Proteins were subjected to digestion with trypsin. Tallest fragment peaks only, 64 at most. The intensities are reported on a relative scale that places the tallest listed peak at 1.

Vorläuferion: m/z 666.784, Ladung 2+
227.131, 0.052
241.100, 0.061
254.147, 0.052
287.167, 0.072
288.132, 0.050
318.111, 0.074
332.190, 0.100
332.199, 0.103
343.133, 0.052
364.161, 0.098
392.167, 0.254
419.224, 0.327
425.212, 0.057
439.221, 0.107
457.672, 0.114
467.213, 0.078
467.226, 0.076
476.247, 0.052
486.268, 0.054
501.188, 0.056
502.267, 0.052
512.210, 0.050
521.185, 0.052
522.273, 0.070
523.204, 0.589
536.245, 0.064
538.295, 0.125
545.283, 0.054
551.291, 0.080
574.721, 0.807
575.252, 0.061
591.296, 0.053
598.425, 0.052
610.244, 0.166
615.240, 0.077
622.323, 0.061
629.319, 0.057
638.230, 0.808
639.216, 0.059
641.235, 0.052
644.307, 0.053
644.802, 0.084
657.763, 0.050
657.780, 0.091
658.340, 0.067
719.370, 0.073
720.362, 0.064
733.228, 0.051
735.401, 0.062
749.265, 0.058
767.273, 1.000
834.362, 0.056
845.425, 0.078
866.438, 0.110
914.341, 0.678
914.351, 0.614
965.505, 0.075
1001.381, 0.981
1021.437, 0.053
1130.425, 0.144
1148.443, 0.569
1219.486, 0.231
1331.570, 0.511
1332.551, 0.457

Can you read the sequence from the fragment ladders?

The precursor m/z of 666.784 at charge 2+ translates to a neutral mass of 1331.553 Da.

y ladder, read from the C-terminal end, beginning with water plus a proton (19.018):
y? 392.167: +373.149 = a stretch of undetermined residues
y? 523.204: +131.037 = M
y? 638.230: +115.026 = D
y? 767.273: +129.043 = E
y? 914.351: +147.078 = F
y? 1001.381: +87.030 = S
y? 1148.443: +147.062 = F
y? 1219.486: +71.043 = A
Step from the final y ion to the whole peptide (MH+): 113.07 = L/I

b series read N-terminus first; origin at a proton (1.007):
b? 332.199: +331.192 = a stretch of undetermined residues
b? 419.224: +87.025 = S

That gives LAFSFEDM<gap 373.149>; these steps do not settle the rest. Read L as L or I.

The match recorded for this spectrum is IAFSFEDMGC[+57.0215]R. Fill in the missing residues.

GC[+57.0215]R accounts for the 373.149 gap (calc. 373.153).
Calculated mass 1331.564 Da; observed 1331.553 Da.

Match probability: 99%
Annotation: 767.27 [y6]; 1001.38 [y8]; 638.23 [y5]; 574.72 [y9^2+]; 914.35 [y7]; 523.20 [y4]; 1148.44 [y9]; 1332.55 [precursor]; 419.22 [b4]; 392.17 [y3]; 1219.49 [y10]; 610.24 [y10^2+]; 1130.43 [y9-H2O]; 457.67 [y7^2+]; 332.20 [b3]; 657.78 [precursor-H2O^2+]; 749.27 [y6-H2O]; 501.19 [y8^2+]